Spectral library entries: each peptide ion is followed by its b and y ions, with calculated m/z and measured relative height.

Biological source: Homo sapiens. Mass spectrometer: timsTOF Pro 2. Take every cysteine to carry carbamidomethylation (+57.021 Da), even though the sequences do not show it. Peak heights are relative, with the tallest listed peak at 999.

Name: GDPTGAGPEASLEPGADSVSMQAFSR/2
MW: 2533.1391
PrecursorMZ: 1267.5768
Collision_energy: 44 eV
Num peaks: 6
556.236 283 b7
608.315 675 y5
826.388 999 y7
853.369 526 b10
940.401 364 b11
1012.488 270 y9

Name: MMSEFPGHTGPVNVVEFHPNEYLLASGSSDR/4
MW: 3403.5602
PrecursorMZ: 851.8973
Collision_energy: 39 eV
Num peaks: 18
350.120 695 b3
479.163 561 b4
521.231 304 y5
608.263 428 y6
656.312 533 y12++
679.301 676 y7
742.837 904 b14++
792.371 276 b15++
792.385 95 y8
846.902 790 y15++
905.469 590 y9
911.424 923 y16++
1010.492 86 y18++
1068.532 999 y10
1244.609 95 y23++
1250.557 571 b22++
1307.099 504 b23++
1408.670 390 y13

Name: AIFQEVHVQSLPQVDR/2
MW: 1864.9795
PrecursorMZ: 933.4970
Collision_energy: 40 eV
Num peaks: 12
460.255 900 b4
589.298 222 b5
614.326 913 y5
688.366 999 b6
727.410 863 y6
814.442 913 y7
825.425 160 b7
924.494 493 b8
942.500 407 y8
1041.569 123 y9
1052.552 617 b9
1178.628 617 y10

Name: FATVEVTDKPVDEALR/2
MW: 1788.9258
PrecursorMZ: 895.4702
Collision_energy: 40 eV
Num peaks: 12
320.160 373 b3
419.229 505 b4
488.283 999 y4
548.271 340 b5
647.340 615 b6
799.431 856 y7
863.415 582 b8
927.526 582 y8
1088.562 736 b10
1143.600 746 y10
1242.669 472 y11
1371.711 659 y12

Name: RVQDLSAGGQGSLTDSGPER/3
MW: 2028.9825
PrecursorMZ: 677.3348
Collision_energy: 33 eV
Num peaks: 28
256.177 546 b2
384.235 897 b3
401.214 509 y3
414.222 731 b8++
442.733 999 b9++
458.236 731 y4
499.262 601 b4
506.762 537 b10++
535.273 749 b11++
545.268 749 y5
573.773 416 y11++
578.789 684 b12++
612.346 805 b5
635.331 888 b13++
660.295 426 y6
699.378 666 b6
761.342 934 y7
770.416 389 b7
827.437 296 b8
874.427 231 y8
884.458 694 b9
961.458 481 y9
1012.517 351 b10
1018.480 860 y10
1069.538 370 b11
1146.539 620 y11
1156.571 916 b12
1269.655 379 b13

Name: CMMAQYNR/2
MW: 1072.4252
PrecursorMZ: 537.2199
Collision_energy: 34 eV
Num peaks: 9
289.162 46 y2
292.078 932 b2
423.119 453 b3
452.225 510 y3
580.284 999 y4
622.215 402 b5
651.321 983 y5
782.361 572 y6
913.402 299 y7

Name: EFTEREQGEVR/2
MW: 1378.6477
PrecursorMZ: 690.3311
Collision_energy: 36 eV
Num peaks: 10
274.187 999 y2
277.118 719 b2
460.251 491 y4
507.209 394 b4
588.310 491 y5
717.353 543 y6
792.352 184 b6
977.432 184 b8
1103.544 368 y9
1106.475 500 b9

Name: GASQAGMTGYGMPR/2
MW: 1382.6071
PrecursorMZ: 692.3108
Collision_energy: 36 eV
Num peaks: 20
216.098 236 b3
272.172 82 y2
344.156 221 b4
403.212 84 y3
415.194 114 b5
460.234 158 y4
472.215 76 b6
603.255 94 b7
623.297 148 y5
680.318 500 y6
704.303 35 b8
761.325 75 b9
781.366 570 y7
912.407 240 y8
924.388 51 b10
969.428 999 y9
981.409 61 b11
1040.465 341 y10
1168.524 55 y11
1255.556 54 y12

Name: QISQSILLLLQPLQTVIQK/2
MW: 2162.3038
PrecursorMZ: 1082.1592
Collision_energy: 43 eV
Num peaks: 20
242.150 410 b2
388.255 500 y3
457.241 432 b4
487.324 395 y4
544.273 388 b5
588.372 559 y5
657.357 358 b6
716.430 552 y6
770.441 164 b7
829.514 298 y7
883.525 418 b8
926.567 999 y8
996.609 507 b9
1054.625 82 y9
1109.693 410 b10
1167.710 790 y10
1237.751 209 b11
1280.794 544 y11
1393.878 186 y12
1506.962 313 y13